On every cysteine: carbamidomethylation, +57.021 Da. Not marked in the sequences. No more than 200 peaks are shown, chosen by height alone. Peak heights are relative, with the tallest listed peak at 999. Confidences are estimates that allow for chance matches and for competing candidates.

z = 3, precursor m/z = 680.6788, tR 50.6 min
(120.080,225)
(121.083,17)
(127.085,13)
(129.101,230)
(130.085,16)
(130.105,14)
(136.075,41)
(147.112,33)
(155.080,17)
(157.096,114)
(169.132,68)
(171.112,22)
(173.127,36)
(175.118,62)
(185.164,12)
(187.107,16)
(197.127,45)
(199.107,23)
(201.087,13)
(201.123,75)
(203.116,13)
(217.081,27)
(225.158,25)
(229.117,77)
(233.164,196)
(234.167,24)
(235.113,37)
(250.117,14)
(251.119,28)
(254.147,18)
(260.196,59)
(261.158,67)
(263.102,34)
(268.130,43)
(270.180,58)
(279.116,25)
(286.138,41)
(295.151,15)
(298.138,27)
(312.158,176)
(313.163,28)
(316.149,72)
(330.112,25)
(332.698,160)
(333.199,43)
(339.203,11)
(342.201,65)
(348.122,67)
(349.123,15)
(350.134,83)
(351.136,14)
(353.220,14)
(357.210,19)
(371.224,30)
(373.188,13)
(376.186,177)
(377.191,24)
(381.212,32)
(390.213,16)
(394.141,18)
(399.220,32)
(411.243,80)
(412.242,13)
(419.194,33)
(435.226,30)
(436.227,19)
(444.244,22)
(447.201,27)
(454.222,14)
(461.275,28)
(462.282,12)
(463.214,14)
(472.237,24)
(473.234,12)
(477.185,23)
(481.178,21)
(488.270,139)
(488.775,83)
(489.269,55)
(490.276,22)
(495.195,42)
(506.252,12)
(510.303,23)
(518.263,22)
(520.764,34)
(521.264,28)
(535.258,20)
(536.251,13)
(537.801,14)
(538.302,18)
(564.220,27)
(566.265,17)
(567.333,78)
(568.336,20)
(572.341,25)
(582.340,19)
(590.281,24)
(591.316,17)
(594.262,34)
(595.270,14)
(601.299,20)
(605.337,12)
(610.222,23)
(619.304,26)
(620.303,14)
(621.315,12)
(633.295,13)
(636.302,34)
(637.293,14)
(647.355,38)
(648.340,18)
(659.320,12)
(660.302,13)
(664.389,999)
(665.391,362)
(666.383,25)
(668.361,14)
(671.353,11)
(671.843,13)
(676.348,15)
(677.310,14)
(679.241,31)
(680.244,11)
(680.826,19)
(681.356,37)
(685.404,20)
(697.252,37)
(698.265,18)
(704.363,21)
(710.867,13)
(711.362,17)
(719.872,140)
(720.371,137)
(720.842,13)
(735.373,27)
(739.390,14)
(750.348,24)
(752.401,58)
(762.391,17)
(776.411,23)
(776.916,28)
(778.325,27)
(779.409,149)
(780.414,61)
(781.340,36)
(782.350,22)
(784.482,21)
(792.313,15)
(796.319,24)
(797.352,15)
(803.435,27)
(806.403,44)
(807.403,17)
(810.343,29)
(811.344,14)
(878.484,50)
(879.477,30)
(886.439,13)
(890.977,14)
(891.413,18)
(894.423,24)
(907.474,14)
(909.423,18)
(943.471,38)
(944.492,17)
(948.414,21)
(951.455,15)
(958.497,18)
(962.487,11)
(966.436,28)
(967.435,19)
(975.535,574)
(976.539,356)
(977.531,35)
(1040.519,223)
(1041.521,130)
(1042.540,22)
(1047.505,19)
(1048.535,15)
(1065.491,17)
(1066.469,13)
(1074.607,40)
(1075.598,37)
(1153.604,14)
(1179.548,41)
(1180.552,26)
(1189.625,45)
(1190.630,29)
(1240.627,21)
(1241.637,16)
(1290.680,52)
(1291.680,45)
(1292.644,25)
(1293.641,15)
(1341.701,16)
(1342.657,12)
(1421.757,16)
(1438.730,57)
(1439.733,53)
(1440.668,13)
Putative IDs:
- GVLSDFMTDVPVDPGVVHR (confidence 99%)
Modifications: none; Calculated monoisotopic mass: 2039.0146 Da; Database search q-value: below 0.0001; Protein: Tumor protein D54 (Tpd52l2, Q9CYZ2); Position in protein: 16-34; Precursor neutral mass: 2039.015 Da
Identified fragments: 120.080: F immonium; 121.083: F immonium isotope; 127.085: int(PG-CO); 129.101: a2+; 130.105: a2+ isotope; 155.080: int(PG); 157.096: b2+; 169.132: int(VP-CO); 173.127: int(LS-CO); 175.118: y1+; 197.127: int(VP); 201.123: int(LS); 217.081: int(TD); 251.119: int(FM-CO); 254.147: int(PGV); 263.102: int(DF); 270.180: b3+; 279.116: int(FM); 295.151: y2-NH3+; 298.138: int(LSD-H2O); 316.149: int(LSD); 330.112: int(MTD-H2O); 332.698: y6++; 333.199: y6++ isotope; 339.203: b4-H2O+; 348.122: int(MTD); 349.123: int(MTD) isotope; 350.134: int(SDF); 351.136: int(SDF) isotope; 353.220: int(PGVV); 357.210: b4+; 381.212: y7-H2O++; 390.213: y7++; 394.141: int(DFM); 411.243: y3+; 444.244: a5+; 454.222: b5-H2O+; 463.214: int(LSDF); 472.237: b5+; 488.270: y9++; 488.775: y9++ isotope; 490.276: int(PGVVH); 510.303: y4+; 537.801: y10++; 538.302: y10++ isotope; 567.333: y5+; 568.336: y5+ isotope; 601.299: b6-H2O+; 619.304: b6+; 620.303: b6+ isotope; 647.355: y6-NH3+; 664.389: y6+; 665.391: y6+ isotope; 711.362: y13++; 750.348: b7+; 762.391: y7-NH3+; 779.409: y7+; 780.414: y7+ isotope; 878.484: y8+; 948.414: b9-H2O+; 958.497: y9-NH3+; 966.436: b9+; 967.435: b9+ isotope; 975.535: y9+; 976.539: y9+ isotope; 1065.491: b10+; 1074.607: y10+; 1189.625: y11+; 1190.630: y11+ isotope; 1290.680: y12+; 1291.680: y12+ isotope
Likely interfering peptide: FIDLLPTSLPHAVTCDIK, charge 3, m/z 680.70; its peaks: 147.112: y1+; 260.196: y2+; 261.158: b2+; 376.186: b3+; 489.269: b4+; 636.302: y5+; 806.403: y7+; 1040.519: y9+; 1153.604: y10+; 1240.627: y11+; 1438.730: y13+

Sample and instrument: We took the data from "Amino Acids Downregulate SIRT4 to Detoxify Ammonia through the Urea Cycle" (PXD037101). This sample is of Mus musculus origin. Sample details: material: liver; extract: carbamyl-lysine peptide immunoenrichment. Digestion enzyme: trypsin. Instrument: Orbitrap Fusion Lumos; fragmentation: HCD.